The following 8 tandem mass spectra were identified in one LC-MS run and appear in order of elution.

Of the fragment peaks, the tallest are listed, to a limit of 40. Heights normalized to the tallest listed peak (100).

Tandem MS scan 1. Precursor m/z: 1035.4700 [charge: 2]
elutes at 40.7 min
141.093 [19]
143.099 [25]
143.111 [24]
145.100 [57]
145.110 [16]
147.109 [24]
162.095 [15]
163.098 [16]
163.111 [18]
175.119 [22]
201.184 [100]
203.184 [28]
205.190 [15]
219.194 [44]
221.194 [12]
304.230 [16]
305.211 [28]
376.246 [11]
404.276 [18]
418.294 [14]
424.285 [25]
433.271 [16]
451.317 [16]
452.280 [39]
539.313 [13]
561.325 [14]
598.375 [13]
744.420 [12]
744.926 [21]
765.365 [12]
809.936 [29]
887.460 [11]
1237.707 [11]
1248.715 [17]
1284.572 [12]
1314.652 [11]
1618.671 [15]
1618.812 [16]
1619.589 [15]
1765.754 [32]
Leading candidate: (itraq8)-FSSC(cam)GGGGGSFGAGGGFGSR
Assignment confidence: 0.90
Also possible: none close
Protein match: Keratin, type II cytoskeletal 1 (KRT1, P04264) | Neutral mass: 2068.925 Da | Order not shown by the fragments: S3-C4, G5-F11, G12-S19
Peak assignments:
b1 452.280
tag ion 305.211
a1 424.285
y1 175.119
y19 1618.671
b2 539.313
y16 1284.572
y9 765.365

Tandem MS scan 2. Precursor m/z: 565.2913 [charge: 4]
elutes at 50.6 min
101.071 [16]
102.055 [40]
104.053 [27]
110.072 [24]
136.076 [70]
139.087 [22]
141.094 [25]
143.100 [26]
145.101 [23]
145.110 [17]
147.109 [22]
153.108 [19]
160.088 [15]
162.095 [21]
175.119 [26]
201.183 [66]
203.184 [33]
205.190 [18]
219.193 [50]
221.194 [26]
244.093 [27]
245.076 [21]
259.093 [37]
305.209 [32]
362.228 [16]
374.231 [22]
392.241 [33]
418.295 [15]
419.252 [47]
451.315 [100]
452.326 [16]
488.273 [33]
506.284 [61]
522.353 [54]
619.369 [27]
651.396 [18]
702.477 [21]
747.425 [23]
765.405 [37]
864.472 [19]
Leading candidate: (itraq8)-NSLQDQLDEEMEAK(itraq8)
Assignment confidence: 0.99
Also possible: none close
Protein match: Myosin-11 (MYH11, P35749) | Neutral mass: 2257.136 Da | Order not shown by the fragments: D5-M11
Peak assignments:
y1 451.315
b2 506.284
y2 522.353
b1 419.252
Imm-E 102.055
y4-NH3 765.405
b2-H2O 488.273
tag ion 305.209
b3 619.369
Imm-M 104.053
b4 747.425
y3 651.396
Imm-Q 101.071

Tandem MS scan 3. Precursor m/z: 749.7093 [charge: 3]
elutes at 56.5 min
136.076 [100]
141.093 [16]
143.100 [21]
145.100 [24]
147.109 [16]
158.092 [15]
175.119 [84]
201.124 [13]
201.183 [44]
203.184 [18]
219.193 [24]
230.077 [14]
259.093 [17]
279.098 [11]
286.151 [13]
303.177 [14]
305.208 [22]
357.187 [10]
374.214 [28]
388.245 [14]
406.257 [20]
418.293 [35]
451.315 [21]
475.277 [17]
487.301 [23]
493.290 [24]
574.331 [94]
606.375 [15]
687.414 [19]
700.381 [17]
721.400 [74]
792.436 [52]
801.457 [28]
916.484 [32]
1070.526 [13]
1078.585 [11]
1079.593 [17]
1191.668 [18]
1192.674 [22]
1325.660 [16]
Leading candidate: (itraq8)-TSIDAYDNFDNISLAQR
Assignment confidence: 0.99
Also possible: none close
Protein match: Clathrin heavy chain 1 (CLTC, Q00610) | Neutral mass: 2246.106 Da | Order not shown by the fragments: Y6-D7, N8-F9
Peak assignments:
Imm-Y 136.076
y5 574.331
y1 175.119
b4 721.400
b5 792.436
y8 916.484
y7 801.457
y3 374.214
b2 493.290
y4 487.301
b1 406.257
y6 687.414
b2-H2O 475.277
b3 606.375
y1-NH3 158.092
int(DN) 230.077
y2 303.177
y2-NH3 286.151
int(SI) 201.124
b7 1070.526
int(YD) 279.098
y3-NH3 357.187

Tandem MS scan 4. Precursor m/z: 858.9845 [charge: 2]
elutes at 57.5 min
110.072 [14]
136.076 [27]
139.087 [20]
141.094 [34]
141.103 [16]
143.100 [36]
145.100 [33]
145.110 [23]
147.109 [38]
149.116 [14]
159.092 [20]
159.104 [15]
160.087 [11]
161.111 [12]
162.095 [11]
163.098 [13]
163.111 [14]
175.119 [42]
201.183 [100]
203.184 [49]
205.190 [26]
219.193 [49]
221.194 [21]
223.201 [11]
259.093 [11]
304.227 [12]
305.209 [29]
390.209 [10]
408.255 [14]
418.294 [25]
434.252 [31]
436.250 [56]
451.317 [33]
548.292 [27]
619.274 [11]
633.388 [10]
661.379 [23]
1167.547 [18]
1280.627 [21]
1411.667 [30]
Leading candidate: (itraq8)-ENILEEFSK(itraq8)
Assignment confidence: 0.90
Also possible: none close
Protein match: Heterogeneous nuclear ribonucleoprotein R (HNRNPR, O43390) | Neutral mass: 1715.954 Da | Order not shown by the fragments: L4-S8
Peak assignments:
y1 451.317
b1 434.252
b2 548.292
b3 661.379
a3 633.388

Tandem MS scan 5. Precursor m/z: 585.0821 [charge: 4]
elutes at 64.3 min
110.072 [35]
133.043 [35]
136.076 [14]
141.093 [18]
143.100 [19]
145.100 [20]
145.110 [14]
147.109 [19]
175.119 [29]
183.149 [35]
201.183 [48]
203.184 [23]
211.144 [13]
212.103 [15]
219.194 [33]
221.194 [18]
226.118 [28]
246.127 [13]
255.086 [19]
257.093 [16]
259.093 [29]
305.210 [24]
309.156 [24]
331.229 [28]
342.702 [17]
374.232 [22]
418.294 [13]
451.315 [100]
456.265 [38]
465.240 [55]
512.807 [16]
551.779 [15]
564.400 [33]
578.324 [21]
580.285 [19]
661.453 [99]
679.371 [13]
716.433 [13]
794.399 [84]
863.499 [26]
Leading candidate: (itraq8)-C(cam)ITDPQTGLC(cam)LLPLK(itraq8)
Assignment confidence: 0.99
Also possible: none close
Protein match: Plectin (PLEC, Q15149) | Neutral mass: 2336.299 Da | Order not shown by the fragments: P5-L12
Peak assignments:
y1 451.315
y3 661.453
b4 794.399
b1 465.240
Imm-C(cam) 133.043
y2 564.400
y3 2+ 331.229
tag ion 305.210
b2 578.324
b3 679.371

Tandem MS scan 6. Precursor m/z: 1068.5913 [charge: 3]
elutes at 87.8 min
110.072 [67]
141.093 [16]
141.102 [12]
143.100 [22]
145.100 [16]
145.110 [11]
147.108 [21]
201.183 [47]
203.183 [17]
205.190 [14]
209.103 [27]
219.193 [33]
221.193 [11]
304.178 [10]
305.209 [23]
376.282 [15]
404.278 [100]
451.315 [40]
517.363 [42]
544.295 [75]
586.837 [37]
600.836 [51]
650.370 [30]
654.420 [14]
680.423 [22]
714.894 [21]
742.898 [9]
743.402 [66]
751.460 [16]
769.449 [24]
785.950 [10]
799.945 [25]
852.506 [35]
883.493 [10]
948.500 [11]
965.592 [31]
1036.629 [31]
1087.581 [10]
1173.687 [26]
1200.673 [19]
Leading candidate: (itraq8)-VIHDNFGIVEGLMTTVHAITATQK(itraq8)
Assignment confidence: 0.99
Also possible: none close
Protein match: Glyceraldehyde-3-phosphate dehydrogenase (GAPDH, P04406) | Neutral mass: 3202.752 Da | Order not shown by the fragments: F6-G7, M13-V16, T22-Q23
Peak assignments:
b1 404.278
b7 2+ 544.295
Imm-H 110.072
b11 2+ 743.402
b8 2+ 600.836
b2 517.363
y1 451.315
y5 852.506
y7 1036.629
y6 965.592
b9 2+ 650.370
int(HA) 209.103
y8 1173.687
b12 2+ 799.945
b4 769.449
tag ion 305.209
y3 680.423
b10 2+ 714.894
b8 1200.673
y4 751.460
a1 376.282
b3 654.420
b5 883.493
b7 1087.581

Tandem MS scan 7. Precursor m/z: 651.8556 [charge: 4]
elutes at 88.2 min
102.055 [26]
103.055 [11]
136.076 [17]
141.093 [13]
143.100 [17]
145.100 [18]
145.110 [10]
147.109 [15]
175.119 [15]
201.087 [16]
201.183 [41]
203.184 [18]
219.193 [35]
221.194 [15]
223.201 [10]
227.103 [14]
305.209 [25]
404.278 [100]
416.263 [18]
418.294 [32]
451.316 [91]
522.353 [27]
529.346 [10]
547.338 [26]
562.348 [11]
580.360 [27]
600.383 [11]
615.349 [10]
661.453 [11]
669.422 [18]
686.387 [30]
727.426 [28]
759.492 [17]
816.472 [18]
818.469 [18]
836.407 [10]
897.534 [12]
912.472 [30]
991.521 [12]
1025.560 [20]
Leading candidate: (itraq8)-VPSTEAEALASSLM(ox)GLFEK(itraq8)
Assignment confidence: 0.90
Also possible: none close
Protein match: Rab GDP dissociation inhibitor beta (GDI2, P50395) | Neutral mass: 2603.393 Da | Order not shown by the fragments: P2-M14, G15-L16
Peak assignments:
b1 404.278
y1 451.316
y3 727.426
y2 580.360
Imm-E 102.055
tag ion 305.209
y5 897.534
y2-H2O 562.348

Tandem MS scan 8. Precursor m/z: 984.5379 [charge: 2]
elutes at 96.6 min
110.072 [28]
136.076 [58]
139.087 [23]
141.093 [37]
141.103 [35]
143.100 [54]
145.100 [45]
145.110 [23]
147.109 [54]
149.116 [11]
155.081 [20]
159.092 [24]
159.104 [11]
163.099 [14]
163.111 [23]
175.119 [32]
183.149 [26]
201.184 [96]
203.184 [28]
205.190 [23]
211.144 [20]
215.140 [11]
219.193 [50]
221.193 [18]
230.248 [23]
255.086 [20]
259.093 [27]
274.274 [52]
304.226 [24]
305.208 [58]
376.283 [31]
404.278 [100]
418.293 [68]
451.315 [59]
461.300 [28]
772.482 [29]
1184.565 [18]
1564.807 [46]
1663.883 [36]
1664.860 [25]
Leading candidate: (itraq8)-VGPLLAC(cam)LFENQFR
Assignment confidence: 0.90
Also possible: none close
Protein match: Eosinophil peroxidase (EPX, P11678) | Neutral mass: 1967.061 Da | Order not shown by the fragments: P3-L5, A6-F13
Peak assignments:
b1 404.278
y13 1564.807
y1 175.119
a1 376.283
b2 461.300
y9 1184.565

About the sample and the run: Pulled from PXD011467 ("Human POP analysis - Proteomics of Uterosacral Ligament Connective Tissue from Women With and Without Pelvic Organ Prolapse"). Taxon: Homo sapiens. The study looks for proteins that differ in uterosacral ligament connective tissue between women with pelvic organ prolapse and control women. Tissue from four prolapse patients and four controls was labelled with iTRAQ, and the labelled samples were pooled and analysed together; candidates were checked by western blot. Recorded for this sample: material: uterosacral ligament connective tissue. Digestion of the proteins employed trypsin. Data acquired on Q Exactive.